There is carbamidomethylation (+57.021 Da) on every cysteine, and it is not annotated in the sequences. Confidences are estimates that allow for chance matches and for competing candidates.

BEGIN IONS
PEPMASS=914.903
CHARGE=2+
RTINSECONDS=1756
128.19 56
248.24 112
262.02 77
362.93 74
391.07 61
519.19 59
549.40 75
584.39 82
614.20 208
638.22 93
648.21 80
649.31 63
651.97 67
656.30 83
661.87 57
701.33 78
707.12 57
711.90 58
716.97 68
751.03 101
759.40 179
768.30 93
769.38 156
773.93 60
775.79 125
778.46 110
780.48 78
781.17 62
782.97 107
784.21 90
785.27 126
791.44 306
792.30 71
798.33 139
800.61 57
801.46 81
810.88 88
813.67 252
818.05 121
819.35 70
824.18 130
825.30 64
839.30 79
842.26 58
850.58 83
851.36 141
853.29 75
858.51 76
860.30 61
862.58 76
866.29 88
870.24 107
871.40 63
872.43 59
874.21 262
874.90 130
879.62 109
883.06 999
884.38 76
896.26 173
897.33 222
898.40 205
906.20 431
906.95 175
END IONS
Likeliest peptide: NM[Oxidation]EKEHMDAINHDTK
Confidence: very high
Could also be: -
Modified residues: oxidation on M2
Calculated monoisotopic mass: 1827.7880 Da
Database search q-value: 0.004
Ions assigned:
248.24	y2+
262.02	b2+
391.07	b3+
519.19	b4+
614.20	y5+
648.21	b5+
768.30	b6-NH3+
780.48	y7-H2O+
785.27	b6+
791.44	b13++
798.33	y7+
896.26	y8-NH3+
906.20	prec-H2O++

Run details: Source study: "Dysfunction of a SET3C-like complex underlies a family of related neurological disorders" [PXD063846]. In terms of species, the sample is from Mus musculus. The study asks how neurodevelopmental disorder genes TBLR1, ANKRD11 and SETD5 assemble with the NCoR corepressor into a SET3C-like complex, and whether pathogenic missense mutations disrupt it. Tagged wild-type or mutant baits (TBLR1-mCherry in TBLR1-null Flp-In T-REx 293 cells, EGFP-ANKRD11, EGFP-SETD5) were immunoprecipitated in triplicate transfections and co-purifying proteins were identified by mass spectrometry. Immunoprecipitation of tagged baits from transfected human 293 cells; in-gel or FASP trypsin digestion; nanoLC on 50 cm EASY-Spray C18 column, 190 min gradient; Orbitrap Fusion Lumos DDA or Orbitrap Exploris 480 DIA; MaxQuant. Recorded for this sample: material: cells; treatment: bait: wild-type EGFP-ANKRD11. Enzyme used for proteolysis: trypsin. Fragmentation | HCD. Expect fragment mass errors of up to 0.5 m/z.